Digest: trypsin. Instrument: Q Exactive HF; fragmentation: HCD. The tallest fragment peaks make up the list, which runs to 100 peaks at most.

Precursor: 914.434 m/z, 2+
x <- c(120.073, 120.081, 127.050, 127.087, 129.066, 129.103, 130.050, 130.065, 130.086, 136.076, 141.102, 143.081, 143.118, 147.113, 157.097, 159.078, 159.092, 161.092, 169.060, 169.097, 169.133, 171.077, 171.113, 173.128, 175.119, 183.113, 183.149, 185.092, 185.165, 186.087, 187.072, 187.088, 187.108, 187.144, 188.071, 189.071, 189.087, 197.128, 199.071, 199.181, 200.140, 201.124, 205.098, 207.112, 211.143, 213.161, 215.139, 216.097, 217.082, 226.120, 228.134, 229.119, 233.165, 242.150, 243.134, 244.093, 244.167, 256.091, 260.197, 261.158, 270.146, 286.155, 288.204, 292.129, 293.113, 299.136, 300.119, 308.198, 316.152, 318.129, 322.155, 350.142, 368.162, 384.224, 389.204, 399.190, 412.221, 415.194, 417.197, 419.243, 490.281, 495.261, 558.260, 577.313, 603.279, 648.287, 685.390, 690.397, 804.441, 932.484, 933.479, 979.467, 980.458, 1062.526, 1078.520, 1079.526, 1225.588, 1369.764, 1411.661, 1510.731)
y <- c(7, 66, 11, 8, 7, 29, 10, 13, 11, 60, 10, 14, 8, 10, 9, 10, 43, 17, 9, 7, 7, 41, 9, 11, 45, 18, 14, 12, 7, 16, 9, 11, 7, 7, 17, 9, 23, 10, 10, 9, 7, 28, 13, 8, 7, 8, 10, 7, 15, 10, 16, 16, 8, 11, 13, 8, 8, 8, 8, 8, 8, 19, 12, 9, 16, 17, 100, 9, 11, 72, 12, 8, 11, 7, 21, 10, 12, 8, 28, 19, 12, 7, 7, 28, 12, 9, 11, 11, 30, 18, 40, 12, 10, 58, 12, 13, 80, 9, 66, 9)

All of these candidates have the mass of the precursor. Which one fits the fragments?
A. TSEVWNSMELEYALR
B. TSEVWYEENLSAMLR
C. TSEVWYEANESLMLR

The answer is B.

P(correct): 99%
Ion assignments: 136.076 imm Y, 159.078 internal SA, 159.092 imm W, 161.092 a(2)+, 171.077 b(2)-H2O+, 173.128 internal LS-CO, 175.119 y(1)+, 183.113 internal LS-H2O, 189.087 b(2)+, 199.071 internal SE-H2O, 200.140 internal NL-CO, 201.124 internal LS, 216.097 internal EN-CO, 217.082 internal SE, 228.134 internal NL, 229.119 internal EV, 244.093 internal EN, 286.155 internal VW, 288.204 y(2)+, 293.113 internal YE, 300.119 b(3)-H2O+, 316.152 internal SEV, 318.129 b(3)+, 389.204 a(4)+, 399.190 b(4)-H2O+, 415.194 internal EVW, 417.197 b(4)+, 419.243 y(3)+, 490.281 y(4)+, 577.313 y(5)+, 603.279 b(5)+, 690.397 y(6)+, 804.441 y(7)+, 933.479 y(8)+, 1062.526 y(9)+, 1225.588 y(10)+, 1411.661 y(11)+, 1510.731 y(12)+